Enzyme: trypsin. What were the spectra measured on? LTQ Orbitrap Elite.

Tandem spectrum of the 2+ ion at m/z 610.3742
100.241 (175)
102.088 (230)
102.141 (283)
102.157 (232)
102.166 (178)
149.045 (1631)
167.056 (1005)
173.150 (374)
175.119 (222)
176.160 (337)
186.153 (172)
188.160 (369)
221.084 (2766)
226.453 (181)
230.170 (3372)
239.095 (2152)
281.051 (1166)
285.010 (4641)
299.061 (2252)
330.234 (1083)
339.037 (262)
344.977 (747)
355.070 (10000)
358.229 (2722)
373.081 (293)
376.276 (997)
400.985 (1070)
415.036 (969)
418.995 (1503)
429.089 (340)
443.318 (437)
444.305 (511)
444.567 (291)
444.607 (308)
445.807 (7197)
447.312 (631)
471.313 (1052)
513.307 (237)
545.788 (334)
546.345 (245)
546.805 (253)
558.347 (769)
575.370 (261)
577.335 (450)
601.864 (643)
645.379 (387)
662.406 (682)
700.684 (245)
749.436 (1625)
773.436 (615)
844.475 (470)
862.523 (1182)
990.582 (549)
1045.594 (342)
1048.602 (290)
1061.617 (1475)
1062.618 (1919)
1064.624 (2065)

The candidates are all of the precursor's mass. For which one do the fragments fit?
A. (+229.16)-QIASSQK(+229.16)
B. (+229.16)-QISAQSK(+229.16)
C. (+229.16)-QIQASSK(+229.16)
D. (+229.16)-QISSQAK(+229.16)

D

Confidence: 0.99
Fragment matches: 230.170 [intact tag] | 358.229 [b1] | 749.436 [y5] | 862.523 [y6] | 330.234 [a1] | 471.313 [b2] | 376.276 [y1] | 558.347 [b3] | 662.406 [y4] | 601.864 [precursor-NH3^2+] | 447.312 [y2] | 773.436 [b5] | 844.475 [b6] | 443.318 [a2] | 645.379 [b4] | 575.370 [y3]